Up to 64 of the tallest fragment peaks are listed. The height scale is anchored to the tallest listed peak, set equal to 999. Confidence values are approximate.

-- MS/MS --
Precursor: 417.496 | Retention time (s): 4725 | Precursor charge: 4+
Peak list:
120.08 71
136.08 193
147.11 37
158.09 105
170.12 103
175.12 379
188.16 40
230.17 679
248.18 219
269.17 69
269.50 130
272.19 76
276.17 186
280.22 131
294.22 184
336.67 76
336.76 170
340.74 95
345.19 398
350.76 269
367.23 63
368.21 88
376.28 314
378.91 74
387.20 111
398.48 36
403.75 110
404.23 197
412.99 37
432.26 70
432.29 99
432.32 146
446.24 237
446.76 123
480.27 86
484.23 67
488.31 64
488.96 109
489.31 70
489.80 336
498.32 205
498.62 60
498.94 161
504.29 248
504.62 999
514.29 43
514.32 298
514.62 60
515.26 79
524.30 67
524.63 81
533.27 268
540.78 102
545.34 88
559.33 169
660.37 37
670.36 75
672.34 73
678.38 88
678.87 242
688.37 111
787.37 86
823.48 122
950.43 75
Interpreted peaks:
136.08: imm Y
158.09: y1-NH3
175.12: y1
230.17: whole tag
276.17: y2
294.22: b1^2
336.67: y5-NH3^2
345.19: y5^2
350.76: b2^2
378.91: b5^3
387.20: y3-NH3
404.23: y3
412.99: precursor-H2O^4
432.29: b3^2
484.23: y7^2
489.80: b4^2
515.26: y4-H2O
533.27: y4
540.78: y8^2
672.34: y5-NH3
787.37: y6-NH3
950.43: y7-NH3
Top hit: (tmt)-K(tmt)IYDREQTR
Match probability: 0.99
Chemical formula: C67[13C]8H125N19[15N]2O21
Calculated mass: 1665.9568 Da
Cleavages seen: 8 of 8
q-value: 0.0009
Measured neutral mass: 1665.955 Da

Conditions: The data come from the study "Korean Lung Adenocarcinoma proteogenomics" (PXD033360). Sample source (organism): Homo sapiens. Recorded for this sample: material: lung tissue; clinical group: never-smoker lung adenocarcinoma without EGFR or ALK alteration; extract: tryptic peptides, high-pH reversed-phase fraction, global proteome; fraction: 9. Digestion: trypsin. Instrument and fragmentation method: Q Exactive, HCD.